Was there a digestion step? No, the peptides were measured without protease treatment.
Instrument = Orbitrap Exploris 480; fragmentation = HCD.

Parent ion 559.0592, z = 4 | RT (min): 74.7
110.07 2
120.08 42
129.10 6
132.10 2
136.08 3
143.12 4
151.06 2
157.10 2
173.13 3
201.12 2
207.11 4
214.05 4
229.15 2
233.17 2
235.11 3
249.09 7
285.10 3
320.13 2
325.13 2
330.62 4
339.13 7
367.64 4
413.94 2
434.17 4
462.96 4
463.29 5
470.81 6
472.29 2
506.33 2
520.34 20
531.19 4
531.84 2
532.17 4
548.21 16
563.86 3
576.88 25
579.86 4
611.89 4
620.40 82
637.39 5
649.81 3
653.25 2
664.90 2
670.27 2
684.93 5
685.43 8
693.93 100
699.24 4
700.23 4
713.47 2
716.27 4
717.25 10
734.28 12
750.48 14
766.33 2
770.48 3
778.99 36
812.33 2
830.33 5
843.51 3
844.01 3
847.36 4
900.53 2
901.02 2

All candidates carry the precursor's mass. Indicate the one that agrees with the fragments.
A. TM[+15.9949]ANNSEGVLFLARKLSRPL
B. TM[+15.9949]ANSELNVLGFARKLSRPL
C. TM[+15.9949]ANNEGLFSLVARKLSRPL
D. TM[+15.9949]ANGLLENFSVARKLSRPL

C: TM[+15.9949]ANNEGLFSLVARKLSRPL.

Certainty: near certain
Fragment annotation: 120.08 immonium F | 132.10 y1 | 173.13 internal SL-CO | 201.12 internal SL | 207.11 internal FS-CO | 229.15 y2 | 235.11 internal FS | 249.09 b2 | 320.13 b3 | 413.94 y11 3+ | 434.17 b4 | 462.96 y12 3+ | 463.29 y12 3+ iso1 | 470.81 y8 2+ | 472.29 y4 | 520.34 y9 2+ | 531.19 b5-NH3 | 548.21 b5 | 576.88 y10 2+ | 611.89 y11-NH3 2+ | 620.40 y11 2+ | 684.93 y12-H2O 2+ | 685.43 y12-NH3 2+ | 693.93 y12 2+ | 713.47 y6 | 716.27 b7-H2O | 717.25 b7-NH3 | 734.28 b7 | 750.48 y13 2+ | 778.99 y14 2+ | 830.33 b8-NH3 | 843.51 y15 2+ | 844.01 y15 2+ iso1 | 847.36 b8 | 900.53 y16 2+